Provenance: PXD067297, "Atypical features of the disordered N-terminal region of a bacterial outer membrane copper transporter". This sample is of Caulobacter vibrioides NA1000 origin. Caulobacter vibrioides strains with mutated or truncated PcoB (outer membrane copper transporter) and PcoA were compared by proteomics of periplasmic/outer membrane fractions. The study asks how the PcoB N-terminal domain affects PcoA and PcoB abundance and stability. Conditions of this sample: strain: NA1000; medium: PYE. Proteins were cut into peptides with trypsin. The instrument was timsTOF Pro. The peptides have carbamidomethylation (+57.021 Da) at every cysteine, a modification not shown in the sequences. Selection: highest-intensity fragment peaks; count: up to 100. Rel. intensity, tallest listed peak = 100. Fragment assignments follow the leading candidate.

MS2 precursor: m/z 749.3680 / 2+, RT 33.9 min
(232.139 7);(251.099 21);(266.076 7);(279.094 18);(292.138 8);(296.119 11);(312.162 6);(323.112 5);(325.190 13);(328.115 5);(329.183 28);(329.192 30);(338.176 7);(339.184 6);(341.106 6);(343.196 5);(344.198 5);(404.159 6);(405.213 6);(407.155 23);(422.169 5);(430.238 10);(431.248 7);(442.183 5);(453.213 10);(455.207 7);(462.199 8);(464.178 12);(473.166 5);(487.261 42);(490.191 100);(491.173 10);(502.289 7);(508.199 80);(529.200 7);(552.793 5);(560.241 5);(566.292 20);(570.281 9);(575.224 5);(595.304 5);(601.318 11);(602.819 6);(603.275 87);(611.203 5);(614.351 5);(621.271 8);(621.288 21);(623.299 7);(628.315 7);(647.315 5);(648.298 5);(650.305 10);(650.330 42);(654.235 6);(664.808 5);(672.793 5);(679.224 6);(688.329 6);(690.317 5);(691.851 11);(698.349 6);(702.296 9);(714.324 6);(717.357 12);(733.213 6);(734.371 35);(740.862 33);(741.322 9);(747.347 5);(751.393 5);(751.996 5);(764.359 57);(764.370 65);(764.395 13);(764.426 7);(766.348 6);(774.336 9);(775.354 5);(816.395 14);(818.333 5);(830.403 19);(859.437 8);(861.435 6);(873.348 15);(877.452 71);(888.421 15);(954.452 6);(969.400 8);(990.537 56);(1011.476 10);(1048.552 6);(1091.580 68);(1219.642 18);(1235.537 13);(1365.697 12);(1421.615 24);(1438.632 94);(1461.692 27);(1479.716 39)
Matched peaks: 232.139 [y2 +GR], 329.192 [y3 +P], 430.238 [y4 +T], 487.261 [y5 +G], 650.330 [y6 +Y], 764.370 [y7 +N], 877.452 [y8 +L], 990.537 [y9 +I], 1091.580 [y10 +T], 1219.642 [y11 +Q], 691.851 [y12²⁺ +Y], 279.094 [b2 +DY], 407.155 [b3 +Q], 508.199 [b4 +T], 621.288 [b5 +I], 734.371 [b6 +L], 1011.476 [b8 +NY], 312.162 [y3-NH3], 747.347 [y7-NH3], 859.437 [y8-H2O], 601.318 [y11-H2O²⁺], 1365.697 [y12-NH3], 490.191 [b4-H2O], 491.173 [b4-NH3], 603.275 [b5-H2O], 830.403 [b7-H2O], 251.099 [a2], 740.862 [precursor-NH3²⁺], 343.196 [internal-QTI]
Rank 1: DYQTILNYGTPGR 0.99
Modifications: none; Elemental formula: C66H100N18O22; Mass error: -3.0 ppm; Backbone bonds with an ion: 11 of 12; Organism: Caulobacter vibrioides; Residues the ladder does not order: G12-R13